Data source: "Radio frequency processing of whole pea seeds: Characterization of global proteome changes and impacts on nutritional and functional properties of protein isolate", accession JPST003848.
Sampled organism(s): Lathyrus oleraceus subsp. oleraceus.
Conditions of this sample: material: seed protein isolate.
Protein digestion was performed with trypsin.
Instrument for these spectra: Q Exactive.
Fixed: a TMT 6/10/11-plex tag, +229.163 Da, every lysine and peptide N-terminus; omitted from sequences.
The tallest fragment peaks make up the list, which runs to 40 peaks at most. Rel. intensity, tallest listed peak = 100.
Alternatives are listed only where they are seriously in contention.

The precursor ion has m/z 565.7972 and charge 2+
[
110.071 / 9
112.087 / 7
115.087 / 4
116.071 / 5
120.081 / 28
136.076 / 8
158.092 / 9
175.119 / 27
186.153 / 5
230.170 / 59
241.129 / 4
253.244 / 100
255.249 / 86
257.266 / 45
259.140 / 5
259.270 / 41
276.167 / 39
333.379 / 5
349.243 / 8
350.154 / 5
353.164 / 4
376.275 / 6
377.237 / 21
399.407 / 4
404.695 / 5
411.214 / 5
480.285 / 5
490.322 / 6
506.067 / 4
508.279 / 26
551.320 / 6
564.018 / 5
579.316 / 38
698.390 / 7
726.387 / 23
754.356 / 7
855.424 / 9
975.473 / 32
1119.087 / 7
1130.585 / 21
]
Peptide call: FMAFETR
Probability: 99%
Lower-ranked matches: none in contention
Modifications: only the fixed ones
Explained intensity: 47%
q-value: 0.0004
Measured neutral mass: 1129.580 Da
Residues whose order the peaks leave open: none
Peak labels:
112.087: immonium R-NH3
120.081: immonium F
158.092: y1-NH3
175.119: y1
230.170: whole tag
259.140: y2-NH3
276.167: y2
349.243: a1
350.154: internal MAF
377.237: b1
480.285: a2
508.279: b2
551.320: a3
579.316: b3
698.390: a4
726.387: b4
754.356: y6
855.424: b5
1130.585: p